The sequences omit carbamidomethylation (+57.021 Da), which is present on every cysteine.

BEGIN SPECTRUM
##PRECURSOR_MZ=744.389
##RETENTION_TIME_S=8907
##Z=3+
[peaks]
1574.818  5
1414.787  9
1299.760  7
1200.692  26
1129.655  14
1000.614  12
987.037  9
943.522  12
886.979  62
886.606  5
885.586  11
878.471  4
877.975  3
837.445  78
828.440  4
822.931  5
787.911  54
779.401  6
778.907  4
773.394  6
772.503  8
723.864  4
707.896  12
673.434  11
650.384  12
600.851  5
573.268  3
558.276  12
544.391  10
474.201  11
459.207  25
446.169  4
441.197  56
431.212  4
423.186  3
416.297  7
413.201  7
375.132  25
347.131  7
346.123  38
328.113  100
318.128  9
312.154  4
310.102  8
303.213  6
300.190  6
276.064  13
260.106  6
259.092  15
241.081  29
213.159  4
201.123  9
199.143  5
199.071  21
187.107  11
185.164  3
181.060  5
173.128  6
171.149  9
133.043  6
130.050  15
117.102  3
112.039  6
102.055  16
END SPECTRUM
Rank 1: (+42.01)-SESLVVCDVAEDLVEKLRK, probability 99%
Formula: C95H163N25O34S | Calculated monoisotopic mass: 2230.1515 Da | Share of listed intensity explained: 89% | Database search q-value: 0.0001 | Species: Homo sapiens | Observed mass: 2230.145 Da | Residues the ladder does not order: R18-K19
Fragment annotation:
- 303.213: y2
- 416.297: y3
- 544.391: y4
- 673.434: y5
- 772.503: y6
- 885.586: y7
- 1000.614: y8
- 1129.655: y9
- 1200.692: y10
- 600.851: y10^2
- 1299.760: y11
- 650.384: y11^2
- 1414.787: y12
- 707.896: y12^2
- 1574.818: y13
- 787.911: y13^2
- 837.445: y14^2
- 886.979: y15^2
- 943.522: y16^2
- 987.037: y17^2
- 130.050: b1
- 259.092: b2
- 346.123: b3
- 459.207: b4
- 558.276: b5
- 778.907: y13-H2O^2
- 779.401: y13-NH3^2
- 828.440: y14-H2O^2
- 877.975: y15-H2O^2
- 878.471: y15-NH3^2
- 241.081: b2-H2O
- 328.113: b3-H2O
- 441.197: b4-H2O
- 102.055: a1
- 318.128: a3
- 431.212: a4
- 171.149: internal-VV-CO
- 173.128: internal-SL-CO
- 185.164: internal-LV-CO
- 199.143: internal-VV
- 201.123: internal-SL
- 213.159: internal-LV
- 260.106: internal-VC
- 276.064: internal-CD
- 300.190: internal-SLV
- 375.132: internal-VCD
- 446.169: internal-CDVA
- 474.201: internal-VVCD
- 133.043: immonium C(cam)

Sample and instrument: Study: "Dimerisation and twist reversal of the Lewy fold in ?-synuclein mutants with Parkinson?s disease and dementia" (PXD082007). Sample from Homo sapiens. Recorded for this sample: material: brain; extract: sarkosyl-insoluble fraction; method: label-free LC-MS/MS, Q Exactive Plus. Protein cleavage by trypsin. The fragments were produced by HCD.